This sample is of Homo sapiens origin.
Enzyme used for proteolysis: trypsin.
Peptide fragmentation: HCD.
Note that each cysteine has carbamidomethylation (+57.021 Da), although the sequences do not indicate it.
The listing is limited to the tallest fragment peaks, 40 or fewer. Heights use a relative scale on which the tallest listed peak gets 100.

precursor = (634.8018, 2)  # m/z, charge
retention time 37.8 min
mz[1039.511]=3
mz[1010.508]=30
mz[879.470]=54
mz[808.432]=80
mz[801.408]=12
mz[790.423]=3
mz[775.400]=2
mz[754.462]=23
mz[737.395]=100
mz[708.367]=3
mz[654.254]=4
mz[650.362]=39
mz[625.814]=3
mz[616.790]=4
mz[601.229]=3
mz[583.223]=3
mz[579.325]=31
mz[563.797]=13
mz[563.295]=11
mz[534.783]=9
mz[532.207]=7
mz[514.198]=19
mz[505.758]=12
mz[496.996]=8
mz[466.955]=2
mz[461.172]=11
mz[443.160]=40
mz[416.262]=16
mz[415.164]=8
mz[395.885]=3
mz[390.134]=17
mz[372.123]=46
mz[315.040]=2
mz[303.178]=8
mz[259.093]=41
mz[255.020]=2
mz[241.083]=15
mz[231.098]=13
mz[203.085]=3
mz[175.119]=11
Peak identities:
  175.119 y1
  203.085 int(MA)
  231.098 a2
  241.083 b2-H2O
  259.093 b2
  303.178 y2
  372.123 b3-H2O
  390.134 b3
  416.262 y3
  443.160 b4-H2O
  461.172 b4
  505.758 y9++
  514.198 b5-H2O
  532.207 b5
  579.325 y4
  601.229 b6-H2O
  650.362 y5
  737.395 y6
  790.423 y7-H2O
  808.432 y7
  879.470 y8
  1010.508 y9
Interpretation: EEMAASAYLQR, probability 99%
Mods: none
Elemental formula: C53H85N15O19S
Matched intensity: 84%
Organism: Homo sapiens
Neutral mass: 1267.589 Da